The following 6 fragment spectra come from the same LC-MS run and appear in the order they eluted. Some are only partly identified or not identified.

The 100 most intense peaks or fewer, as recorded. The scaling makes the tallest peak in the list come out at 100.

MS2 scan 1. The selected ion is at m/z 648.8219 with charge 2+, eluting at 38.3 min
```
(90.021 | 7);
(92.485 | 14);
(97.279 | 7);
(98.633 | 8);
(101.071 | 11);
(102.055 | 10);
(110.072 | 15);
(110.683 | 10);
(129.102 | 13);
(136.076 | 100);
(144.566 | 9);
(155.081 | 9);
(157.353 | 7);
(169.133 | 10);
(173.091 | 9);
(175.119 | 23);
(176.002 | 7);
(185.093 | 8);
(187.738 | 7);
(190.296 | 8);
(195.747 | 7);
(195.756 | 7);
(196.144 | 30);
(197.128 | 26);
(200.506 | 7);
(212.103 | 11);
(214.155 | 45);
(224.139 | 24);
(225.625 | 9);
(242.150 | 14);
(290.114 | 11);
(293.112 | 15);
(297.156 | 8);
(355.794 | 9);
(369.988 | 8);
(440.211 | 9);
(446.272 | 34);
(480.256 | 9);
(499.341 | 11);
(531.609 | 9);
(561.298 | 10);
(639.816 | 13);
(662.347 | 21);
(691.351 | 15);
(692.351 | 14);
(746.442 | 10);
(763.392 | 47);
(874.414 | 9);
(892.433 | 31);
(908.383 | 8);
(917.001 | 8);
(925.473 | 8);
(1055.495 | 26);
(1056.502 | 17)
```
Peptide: QLYETTDTAVR (prob. 0.90)
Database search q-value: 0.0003 | Precursor neutral mass: 1295.629 Da
Ions assigned:
- 175.119: y1
- 446.272: y4
- 561.298: y5
- 662.347: y6
- 763.392: y7
- 892.433: y8
- 1055.495: y9
- 242.150: b2
- 224.139: b2-H2O
- 101.071: a1
- 214.155: a2
- 639.816: parent-H2O²⁺
- 155.081: int(TA-H2O)
- 173.091: int(TA)
- 293.112: int(YE)
- 102.055: imm(E)
- 136.076: imm(Y)
- 1056.502: y9+i

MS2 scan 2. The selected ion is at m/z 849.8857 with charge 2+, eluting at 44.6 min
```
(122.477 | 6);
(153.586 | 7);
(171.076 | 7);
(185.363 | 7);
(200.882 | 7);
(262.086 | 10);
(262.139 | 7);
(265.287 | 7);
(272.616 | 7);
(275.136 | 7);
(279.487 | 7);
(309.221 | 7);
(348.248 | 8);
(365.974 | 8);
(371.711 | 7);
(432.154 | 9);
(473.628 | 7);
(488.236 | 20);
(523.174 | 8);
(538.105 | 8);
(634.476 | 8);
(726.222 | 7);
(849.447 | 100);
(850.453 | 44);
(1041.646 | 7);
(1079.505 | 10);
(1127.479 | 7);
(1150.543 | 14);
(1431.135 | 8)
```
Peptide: TC[+57.0215]TSVAFTQTNPEDK (prob. 0.90)
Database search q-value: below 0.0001 | Precursor neutral mass: 1697.757 Da
Ions assigned:
- 262.139: y2
- 488.236: y4
- 1079.505: y9
- 1150.543: y10
- 262.086: b2
- 432.154: b4-H2O

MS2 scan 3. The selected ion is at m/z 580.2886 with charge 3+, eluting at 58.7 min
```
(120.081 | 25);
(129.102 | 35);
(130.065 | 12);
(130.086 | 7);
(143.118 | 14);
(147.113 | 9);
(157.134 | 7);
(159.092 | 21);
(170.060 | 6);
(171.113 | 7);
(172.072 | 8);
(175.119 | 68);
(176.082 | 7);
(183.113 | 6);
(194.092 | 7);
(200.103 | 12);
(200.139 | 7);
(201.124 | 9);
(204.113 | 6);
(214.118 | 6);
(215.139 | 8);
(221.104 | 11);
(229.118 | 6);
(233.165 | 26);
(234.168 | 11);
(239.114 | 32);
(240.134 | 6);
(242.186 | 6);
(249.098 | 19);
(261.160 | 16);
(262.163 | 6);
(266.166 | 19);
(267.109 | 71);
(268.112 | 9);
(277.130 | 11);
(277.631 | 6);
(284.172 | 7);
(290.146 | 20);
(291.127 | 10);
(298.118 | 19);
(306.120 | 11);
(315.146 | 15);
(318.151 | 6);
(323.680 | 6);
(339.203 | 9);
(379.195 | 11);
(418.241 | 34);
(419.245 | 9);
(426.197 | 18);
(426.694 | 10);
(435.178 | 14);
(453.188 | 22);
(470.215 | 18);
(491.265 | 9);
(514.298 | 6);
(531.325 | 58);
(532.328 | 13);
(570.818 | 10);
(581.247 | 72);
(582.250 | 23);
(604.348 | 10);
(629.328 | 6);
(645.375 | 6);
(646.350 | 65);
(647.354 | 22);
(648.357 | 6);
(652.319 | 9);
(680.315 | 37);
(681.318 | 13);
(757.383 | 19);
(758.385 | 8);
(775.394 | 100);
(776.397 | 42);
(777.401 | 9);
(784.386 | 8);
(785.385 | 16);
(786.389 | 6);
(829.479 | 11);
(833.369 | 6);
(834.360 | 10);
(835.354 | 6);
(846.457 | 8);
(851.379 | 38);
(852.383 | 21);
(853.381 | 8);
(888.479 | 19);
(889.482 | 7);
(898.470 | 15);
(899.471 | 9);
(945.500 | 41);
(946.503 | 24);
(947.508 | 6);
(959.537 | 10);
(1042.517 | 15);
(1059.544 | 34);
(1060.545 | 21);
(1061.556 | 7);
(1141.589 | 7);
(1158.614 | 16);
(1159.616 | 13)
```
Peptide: HEWQVNGLEDLKDR (prob. 0.99)
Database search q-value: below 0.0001 | Precursor neutral mass: 1737.844 Da
Ions assigned:
- 175.119: y1
- 290.146: y2
- 418.241: y3
- 531.325: y4
- 266.166: y4²⁺
- 646.350: y5
- 323.680: y5²⁺
- 775.394: y6
- 888.479: y7
- 945.500: y8
- 1059.544: y9
- 1158.614: y10
- 267.109: b2
- 453.188: b3
- 291.127: b4²⁺
- 680.315: b5
- 851.379: b7
- 426.197: b7²⁺
- 514.298: y4-NH3
- 629.328: y5-NH3
- 757.383: y6-H2O
- 379.195: y6-H2O²⁺
- 1042.517: y9-NH3
- 1141.589: y10-NH3
- 249.098: b2-H2O
- 435.178: b3-H2O
- 833.369: b7-H2O
- 834.360: b7-NH3
- 239.114: a2
- 652.319: a5
- 143.118: int(GL-CO)
- 171.113: int(GL)
- 172.072: int(NG)
- 201.124: int(DL-CO)
- 214.118: int(VN)
- 229.118: int(DL)
- 242.186: int(LK)
- 315.146: int(WQ)
- 159.092: imm(W)
- 268.112: b2+i
- 419.245: y3+i
- 426.694: b7²⁺+i
- 532.328: y4+i
- 647.354: y5+i
- 648.357: y5+2i
- 681.318: b5+i
- 758.385: y6-H2O+i
- 776.397: y6+i
- 777.401: y6+2i
- 852.383: b7+i
- 853.381: b7+2i
- 889.482: y7+i
- 946.503: y8+i
- 947.508: y8+2i
- 1060.545: y9+i
- 1061.556: y9+2i
- 1159.616: y10+i

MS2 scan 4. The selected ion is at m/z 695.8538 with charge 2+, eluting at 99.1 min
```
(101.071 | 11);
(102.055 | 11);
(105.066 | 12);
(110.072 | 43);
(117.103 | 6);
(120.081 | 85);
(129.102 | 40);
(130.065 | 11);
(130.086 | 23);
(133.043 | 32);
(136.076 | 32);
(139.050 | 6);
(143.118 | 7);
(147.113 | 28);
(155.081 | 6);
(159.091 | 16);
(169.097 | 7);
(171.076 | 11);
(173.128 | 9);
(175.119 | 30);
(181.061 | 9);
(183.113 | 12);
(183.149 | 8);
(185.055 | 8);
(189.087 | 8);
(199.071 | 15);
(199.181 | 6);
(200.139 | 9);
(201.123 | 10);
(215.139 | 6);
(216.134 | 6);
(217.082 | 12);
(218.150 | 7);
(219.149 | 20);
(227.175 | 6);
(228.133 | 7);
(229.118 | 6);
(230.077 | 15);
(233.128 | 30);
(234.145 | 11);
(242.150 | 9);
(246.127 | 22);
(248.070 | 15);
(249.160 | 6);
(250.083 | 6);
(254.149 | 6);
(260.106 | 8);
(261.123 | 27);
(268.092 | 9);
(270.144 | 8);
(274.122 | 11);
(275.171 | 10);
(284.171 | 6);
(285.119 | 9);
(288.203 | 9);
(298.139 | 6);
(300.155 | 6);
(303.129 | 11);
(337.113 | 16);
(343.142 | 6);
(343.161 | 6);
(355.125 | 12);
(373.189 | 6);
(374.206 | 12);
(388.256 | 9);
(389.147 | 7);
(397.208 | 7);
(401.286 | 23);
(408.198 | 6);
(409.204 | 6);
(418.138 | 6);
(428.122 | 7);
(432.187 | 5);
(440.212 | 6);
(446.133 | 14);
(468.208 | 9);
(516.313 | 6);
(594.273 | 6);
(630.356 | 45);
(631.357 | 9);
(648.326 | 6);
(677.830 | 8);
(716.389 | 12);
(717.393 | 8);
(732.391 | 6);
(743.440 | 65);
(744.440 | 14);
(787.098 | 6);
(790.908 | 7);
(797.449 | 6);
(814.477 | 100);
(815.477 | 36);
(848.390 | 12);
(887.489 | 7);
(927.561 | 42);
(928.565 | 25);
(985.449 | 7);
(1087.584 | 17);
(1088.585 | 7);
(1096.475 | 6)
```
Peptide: ESSC[+57.0215]LALNDLIR (prob. 0.99)
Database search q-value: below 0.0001 | Precursor neutral mass: 1389.693 Da
Ions assigned:
- 175.119: y1
- 288.203: y2
- 401.286: y3
- 516.313: y4
- 630.356: y5
- 743.440: y6
- 814.477: y7
- 927.561: y8
- 1087.584: y9
- 217.082: b2
- 797.449: y7-NH3
- 199.071: b2-H2O
- 446.133: b4-H2O
- 102.055: a1
- 189.087: a2
- 343.161: int(LND)
- 133.043: imm(C(cam))
- 631.357: y5+i
- 744.440: y6+i
- 815.477: y7+i
- 928.565: y8+i
- 1088.585: y9+i

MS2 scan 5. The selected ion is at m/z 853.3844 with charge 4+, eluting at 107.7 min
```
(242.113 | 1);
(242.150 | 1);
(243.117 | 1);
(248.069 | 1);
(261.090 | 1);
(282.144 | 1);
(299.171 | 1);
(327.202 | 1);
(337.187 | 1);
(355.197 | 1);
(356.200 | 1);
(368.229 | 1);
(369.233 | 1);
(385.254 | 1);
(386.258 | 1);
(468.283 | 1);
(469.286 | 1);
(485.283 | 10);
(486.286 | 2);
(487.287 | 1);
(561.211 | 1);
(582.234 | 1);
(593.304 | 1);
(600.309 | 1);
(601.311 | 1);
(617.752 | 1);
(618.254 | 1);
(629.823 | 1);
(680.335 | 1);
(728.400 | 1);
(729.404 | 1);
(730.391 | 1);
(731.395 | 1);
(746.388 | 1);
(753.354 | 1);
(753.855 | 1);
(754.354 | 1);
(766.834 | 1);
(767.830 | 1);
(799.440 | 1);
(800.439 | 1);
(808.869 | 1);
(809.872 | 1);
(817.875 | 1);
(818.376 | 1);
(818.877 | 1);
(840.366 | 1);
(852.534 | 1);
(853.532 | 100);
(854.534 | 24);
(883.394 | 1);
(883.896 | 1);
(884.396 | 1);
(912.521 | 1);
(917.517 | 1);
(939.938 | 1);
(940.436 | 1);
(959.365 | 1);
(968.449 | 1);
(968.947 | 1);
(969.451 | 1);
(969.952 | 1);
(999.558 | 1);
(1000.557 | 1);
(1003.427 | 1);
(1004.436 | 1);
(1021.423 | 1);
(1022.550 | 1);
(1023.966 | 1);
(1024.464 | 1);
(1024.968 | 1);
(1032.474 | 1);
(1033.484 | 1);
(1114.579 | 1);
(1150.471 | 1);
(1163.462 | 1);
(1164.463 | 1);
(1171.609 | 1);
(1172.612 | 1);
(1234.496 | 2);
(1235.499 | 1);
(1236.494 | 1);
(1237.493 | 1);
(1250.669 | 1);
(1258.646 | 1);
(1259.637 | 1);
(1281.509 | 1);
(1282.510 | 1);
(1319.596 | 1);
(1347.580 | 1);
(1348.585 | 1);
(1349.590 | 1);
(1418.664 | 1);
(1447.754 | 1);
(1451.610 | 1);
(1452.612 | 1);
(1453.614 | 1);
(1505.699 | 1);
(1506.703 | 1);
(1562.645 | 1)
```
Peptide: LDNLHSC[+57.0215]YC[+57.0215]ALQGLMESC[+57.0215]SGDSLAKDPNVR (prob. 0.99)
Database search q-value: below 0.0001 | Precursor neutral mass: 3409.508 Da
Ions assigned:
- 485.283: y4
- 600.309: y5
- 728.400: y6
- 799.440: y7
- 912.521: y8
- 999.558: y9
- 1114.579: y10
- 1171.609: y11
- 1258.646: y12
- 629.823: y12²⁺
- 1418.664: y13
- 1505.699: y14
- 753.354: y14²⁺
- 817.875: y15²⁺
- 883.394: y16²⁺
- 939.938: y17²⁺
- 968.449: y18²⁺
- 1032.474: y19²⁺
- 593.304: b5
- 680.335: b6
- 840.366: b7
- 1003.427: b8
- 1163.462: b9
- 582.234: b9²⁺
- 1234.496: b10
- 617.752: b10²⁺
- 1347.580: b11
- 766.834: b13²⁺
- 808.869: y15-H2O²⁺
- 1023.966: y19-NH3²⁺
- 242.150: int(LQ)
- 248.069: int(SC[+57.0215])
- 261.090: int(ME)
- 299.171: int(LQG)
- 486.286: y4+i
- 487.287: y4+2i
- 601.311: y5+i
- 618.254: b10²⁺+i
- 729.404: y6+i
- 753.855: y14²⁺+i
- 754.354: y14²⁺+2i
- 800.439: y7+i
- 818.376: y15²⁺+i
- 818.877: y15²⁺+2i
- 883.896: y16²⁺+i
- 884.396: y16²⁺+2i
- 940.436: y17²⁺+i
- 968.947: y18²⁺+i
- 969.451: y18²⁺+2i
- 969.952: y18²⁺+3i
- 1000.557: y9+i
- 1004.436: b8+i
- 1024.464: y19-NH3²⁺+i
- 1024.968: y19-NH3²⁺+2i
- 1164.463: b9+i
- 1172.612: y11+i
- 1235.499: b10+i
- 1236.494: b10+2i
- 1237.493: b10+3i
- 1348.585: b11+i
- 1349.590: b11+2i
- 1506.703: y14+i

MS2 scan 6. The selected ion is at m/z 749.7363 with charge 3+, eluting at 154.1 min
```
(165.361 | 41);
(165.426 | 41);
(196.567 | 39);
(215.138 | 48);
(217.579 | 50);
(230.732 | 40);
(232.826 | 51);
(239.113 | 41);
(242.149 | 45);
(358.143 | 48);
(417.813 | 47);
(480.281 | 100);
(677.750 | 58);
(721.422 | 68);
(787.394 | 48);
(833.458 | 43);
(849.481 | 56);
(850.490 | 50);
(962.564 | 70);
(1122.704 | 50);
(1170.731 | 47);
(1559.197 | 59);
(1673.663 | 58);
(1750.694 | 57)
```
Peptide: ELLGEMDGIDVLLQQLSVFK (prob. 0.60)
Precursor neutral mass: 2246.187 Da
Ions assigned:
- 480.281: y4
- 721.422: y6
- 849.481: y7
- 962.564: y8
- 215.138: a2
- 850.490: y7+i

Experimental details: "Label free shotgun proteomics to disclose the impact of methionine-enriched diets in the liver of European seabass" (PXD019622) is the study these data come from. The sample was taken from Dicentrarchus labrax. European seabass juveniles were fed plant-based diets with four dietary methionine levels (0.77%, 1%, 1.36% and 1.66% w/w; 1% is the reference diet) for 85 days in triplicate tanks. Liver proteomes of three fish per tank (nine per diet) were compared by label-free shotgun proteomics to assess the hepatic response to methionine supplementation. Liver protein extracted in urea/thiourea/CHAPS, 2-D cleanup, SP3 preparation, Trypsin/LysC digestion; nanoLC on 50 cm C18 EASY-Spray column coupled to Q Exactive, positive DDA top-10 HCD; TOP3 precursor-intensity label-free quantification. Peptides were produced with trypsin as the protease. Instrument of acquisition: Q Exactive.